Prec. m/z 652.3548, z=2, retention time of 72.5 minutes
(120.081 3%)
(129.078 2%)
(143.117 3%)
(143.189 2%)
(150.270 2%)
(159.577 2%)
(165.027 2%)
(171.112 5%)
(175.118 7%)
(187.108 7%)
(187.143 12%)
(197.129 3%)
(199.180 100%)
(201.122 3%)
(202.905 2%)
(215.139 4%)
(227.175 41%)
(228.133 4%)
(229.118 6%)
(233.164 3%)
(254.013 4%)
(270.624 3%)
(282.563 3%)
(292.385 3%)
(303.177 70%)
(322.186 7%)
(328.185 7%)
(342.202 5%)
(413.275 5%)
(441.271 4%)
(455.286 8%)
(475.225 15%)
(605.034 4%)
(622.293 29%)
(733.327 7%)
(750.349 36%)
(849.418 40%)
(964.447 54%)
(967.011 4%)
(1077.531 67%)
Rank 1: LILDVQFGDQR
Est. probability: 99%
Alternatives: none
Chemical formula: C58H94N16O18; Calculated mass: 1302.6932 Da; Precursor mass error: +1.4 ppm; Intensity explained: 86%; Cleavages seen: 8 of 10; Protein: Polyphosphate kinase (ppk, A0A2K8UET6); Position in protein: 666-676; Precursor neutral mass: 1302.695 Da; Residues the ladder does not order: G8-D9
Fragment annotation: imm(F) (120.081) | y1 (175.118) | a2 (199.180) | int(LD-28) (201.122) | b2 (227.175) | int(VQ) (228.133) | int(LD) (229.118) | y2 (303.177) | int(LDV) (328.185) | int(ILD) (342.202) | int(ILDV) (441.271) | b4 (455.286) | y4 (475.225) | y5 (622.293) | y6-17 (733.327) | y6 (750.349) | y7 (849.418) | y8 (964.447) | y9 (1077.531)

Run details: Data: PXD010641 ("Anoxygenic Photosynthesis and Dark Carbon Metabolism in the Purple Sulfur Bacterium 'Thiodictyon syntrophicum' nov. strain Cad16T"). Sample species: Candidatus Thiodictyon syntrophicum str. Cad16. Conditions of this sample: strain: Cad16T; genome: GCA_002813775.1; material: cells from in situ dialysis bag culture; medium: autotrophic Pfennig's medium II; setting: Lake Cadagno chemocline, in situ. Peptides were produced with trypsin as the protease. MS instrument: Q Exactive | fragmentation: HCD.